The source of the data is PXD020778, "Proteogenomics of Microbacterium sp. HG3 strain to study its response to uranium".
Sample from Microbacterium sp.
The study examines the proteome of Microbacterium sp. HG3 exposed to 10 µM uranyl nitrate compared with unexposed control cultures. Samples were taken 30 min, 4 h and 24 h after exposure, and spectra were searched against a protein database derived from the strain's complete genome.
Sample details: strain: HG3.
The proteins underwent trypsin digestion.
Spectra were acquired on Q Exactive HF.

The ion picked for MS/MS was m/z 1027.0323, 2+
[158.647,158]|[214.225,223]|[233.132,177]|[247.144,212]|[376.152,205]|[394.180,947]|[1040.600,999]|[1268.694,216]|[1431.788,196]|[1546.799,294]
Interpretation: FVM(ox)IDYDLPVALLDDAVK [highly likely]
PTMs: oxidation on M3
Calculated monoisotopic mass: 2052.0489 Da
Precursor error: +0.5 ppm
Bonds covered: 5 of 17
Protein: ATP phosphoribosyltransferase (hisG, A0AAJ5VED9)
Residues: 208-225
Precursor neutral mass: 2052.050 Da
Annotated peaks:
[158.647,158] <?>|[214.225,223] <?>|[233.132,177] <?>|[247.144,212] <b(2)>|[376.152,205] <int M(ox)ID>|[394.180,947] <b(3)>|[1040.600,999] <y(10)>|[1268.694,216] <?>|[1431.788,196] <y(13)>|[1546.799,294] <y(14)>